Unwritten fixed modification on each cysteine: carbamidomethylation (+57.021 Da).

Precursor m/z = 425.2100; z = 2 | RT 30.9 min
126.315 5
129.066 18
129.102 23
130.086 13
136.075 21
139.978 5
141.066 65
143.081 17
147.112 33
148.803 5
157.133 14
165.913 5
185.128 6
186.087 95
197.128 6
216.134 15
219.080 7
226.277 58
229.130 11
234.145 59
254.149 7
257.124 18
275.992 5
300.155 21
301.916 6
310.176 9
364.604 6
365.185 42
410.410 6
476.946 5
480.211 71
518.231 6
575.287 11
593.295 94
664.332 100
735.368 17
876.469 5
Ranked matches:
1. GGAALDMSK, secure
Modifications: none | Elemental formula: C34H60N10O13S | Calculated monoisotopic mass: 848.4062 Da | Share of listed intensity explained: 75% | Bond coverage: 7 of 8 | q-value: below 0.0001 | Stretches of unproven order: none
Interpreted peaks:
129.066	int GA
129.102	y1-H2O
130.086	y1-NH3
143.081	int AA
147.112	y1
157.133	int AL-CO
185.128	int AL
186.087	b3
216.134	y2-H2O
219.080	int MS
229.130	a4
234.145	y2
257.124	b4
300.155	int ALD
365.185	y3
480.211	y4
575.287	y5-H2O
593.295	y5
664.332	y6
735.368	y7

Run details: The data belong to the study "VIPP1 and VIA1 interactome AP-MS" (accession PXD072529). Species listed for the study: Synechocystis sp. PCC 6803 and Chlamydomonas reinhardtii. Sample conditions: extract: co-immunoprecipitation eluate, in-gel trypsin digest. Proteolysis: trypsin. Fragmentation | HCD.